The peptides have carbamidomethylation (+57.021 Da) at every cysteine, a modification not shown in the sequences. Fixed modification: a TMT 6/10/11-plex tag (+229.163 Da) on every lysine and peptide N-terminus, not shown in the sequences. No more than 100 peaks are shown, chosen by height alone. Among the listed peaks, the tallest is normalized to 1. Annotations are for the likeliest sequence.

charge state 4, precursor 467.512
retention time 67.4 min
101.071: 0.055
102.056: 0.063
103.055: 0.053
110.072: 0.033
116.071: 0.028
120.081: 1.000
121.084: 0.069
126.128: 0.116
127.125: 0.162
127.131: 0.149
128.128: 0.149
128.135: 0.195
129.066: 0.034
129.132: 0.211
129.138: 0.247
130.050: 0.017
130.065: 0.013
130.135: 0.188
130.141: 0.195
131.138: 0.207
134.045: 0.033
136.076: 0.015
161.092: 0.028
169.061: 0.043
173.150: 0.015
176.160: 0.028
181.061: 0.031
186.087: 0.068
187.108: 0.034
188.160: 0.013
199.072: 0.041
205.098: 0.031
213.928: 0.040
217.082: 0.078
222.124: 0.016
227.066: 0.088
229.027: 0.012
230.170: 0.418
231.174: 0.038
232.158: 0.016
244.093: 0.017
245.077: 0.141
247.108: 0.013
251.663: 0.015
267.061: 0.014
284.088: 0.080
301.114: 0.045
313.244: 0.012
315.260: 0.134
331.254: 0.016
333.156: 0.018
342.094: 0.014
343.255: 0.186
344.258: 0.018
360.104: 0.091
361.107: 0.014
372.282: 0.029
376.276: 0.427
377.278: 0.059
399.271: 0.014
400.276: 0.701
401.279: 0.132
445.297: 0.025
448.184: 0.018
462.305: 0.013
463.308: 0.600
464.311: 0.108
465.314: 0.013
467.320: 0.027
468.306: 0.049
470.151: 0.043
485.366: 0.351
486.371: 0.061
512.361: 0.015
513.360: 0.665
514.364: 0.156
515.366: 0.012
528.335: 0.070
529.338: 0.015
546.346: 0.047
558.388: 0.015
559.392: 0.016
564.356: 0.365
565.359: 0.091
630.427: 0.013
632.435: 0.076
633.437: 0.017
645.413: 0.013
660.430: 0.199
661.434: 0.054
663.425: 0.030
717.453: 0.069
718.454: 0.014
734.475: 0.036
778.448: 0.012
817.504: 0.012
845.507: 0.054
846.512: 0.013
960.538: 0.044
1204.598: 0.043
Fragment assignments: 376.276 y1 | 463.308 y2 | 232.158 y2(2+) | 564.356 y3 | 663.425 y4 | 778.448 y5 | 343.255 b1 | 400.276 b2 | 513.360 b3 | 660.430 b4 | 717.453 b5 | 845.507 b6 | 960.538 b7 | 1204.598 b9 | 445.297 y2-H2O | 546.346 y3-H2O | 645.413 y4-H2O | 315.260 a1 | 372.282 a2 | 485.366 a3 | 632.435 a4 | 186.087 int GQ | 205.098 int FG | 217.082 int DE-CO | 227.066 int DE-H2O | 244.093 int QD | 245.077 int DE | 301.114 int GQD | 333.156 int FGQ | 342.094 int DED-H2O | 360.104 int DED | 448.184 int FGQD | 101.071 immonium Q | 102.056 immonium E | 120.081 immonium F | 230.170 whole tag | 126.128 tag reporter | 127.125 tag reporter | 127.131 tag reporter | 128.128 tag reporter | 128.135 tag reporter | 129.132 tag reporter | 129.138 tag reporter | 130.135 tag reporter | 130.141 tag reporter | 131.138 tag reporter | 121.084 immonium F M+1 | 231.174 whole tag M+1 | 344.258 b1 M+1 | 361.107 int DED M+1 | 377.278 y1 M+1 | 401.279 b2 M+1 | 464.311 y2 M+1 | 465.314 y2 M+2 | 486.371 a3 M+1 | 514.364 b3 M+1 | 515.366 b3 M+2 | 565.359 y3 M+1 | 633.437 a4 M+1 | 661.434 b4 M+1 | 718.454 b5 M+1 | 846.512 b6 M+1
Possible sequences:
  IGIFGQDEDVTSK - 99%
Modified residues: only the fixed ones
Monoisotopic mass: 1866.0140 Da
Explained intensity: 90%
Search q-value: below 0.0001
Protein's organism: Mus musculus
Order not fixed by the main ion series: none

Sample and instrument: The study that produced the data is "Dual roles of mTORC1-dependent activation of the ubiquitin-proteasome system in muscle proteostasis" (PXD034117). The sample comes from Mus musculus. The sample: material: skeletal muscle. Enzyme: trypsin. Instrument used: Q Exactive HF.